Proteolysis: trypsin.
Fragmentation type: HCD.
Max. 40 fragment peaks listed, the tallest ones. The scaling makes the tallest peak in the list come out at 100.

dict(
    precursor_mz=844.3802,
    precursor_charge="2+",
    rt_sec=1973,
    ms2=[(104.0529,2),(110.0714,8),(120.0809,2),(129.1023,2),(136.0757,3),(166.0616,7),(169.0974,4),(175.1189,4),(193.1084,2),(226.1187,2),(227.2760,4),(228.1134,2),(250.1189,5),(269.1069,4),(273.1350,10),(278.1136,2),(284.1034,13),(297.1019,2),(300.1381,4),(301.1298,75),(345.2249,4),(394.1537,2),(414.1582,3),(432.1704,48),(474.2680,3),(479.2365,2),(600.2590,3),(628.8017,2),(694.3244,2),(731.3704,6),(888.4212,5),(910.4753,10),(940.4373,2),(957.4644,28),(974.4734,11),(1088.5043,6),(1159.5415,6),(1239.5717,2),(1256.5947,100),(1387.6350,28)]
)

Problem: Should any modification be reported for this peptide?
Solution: No, none.

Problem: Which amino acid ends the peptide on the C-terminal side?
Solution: Arginine, written R.

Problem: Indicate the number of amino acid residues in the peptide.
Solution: 15 residues in total.

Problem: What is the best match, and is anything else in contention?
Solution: YHMPAMPEGAEEGIR
Reliability: 99%

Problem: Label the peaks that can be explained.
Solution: 104.0529 (imm(M)), 110.0714 (imm(H)), 136.0757 (imm(Y)), 169.0974 (int(PA)), 175.1189 (y1), 269.1069 (int(HM)), 273.1350 (a2), 300.1381 (int(MPA)), 301.1298 (b2), 345.2249 (y3), 414.1582 (b3-H2O), 432.1704 (b3), 474.2680 (y4), 479.2365 (y9^2), 600.2590 (b5), 628.8017 (y12^2), 694.3244 (y13^2), 731.3704 (y7), 940.4373 (y9-NH3), 957.4644 (y9), 1088.5043 (y10), 1159.5415 (y11), 1239.5717 (y12-NH3), 1256.5947 (y12), 1387.6350 (y13)

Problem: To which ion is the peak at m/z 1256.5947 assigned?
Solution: The signal at m/z 1256.5947 is annotated y12: the last 12 residues (PAMPEGAEEGIR), charge 1+.

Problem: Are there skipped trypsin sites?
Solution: No missed cleavages.

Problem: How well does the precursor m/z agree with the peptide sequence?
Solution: Compared with the calculated m/z (844.3820), the error amounts to -2.1 ppm.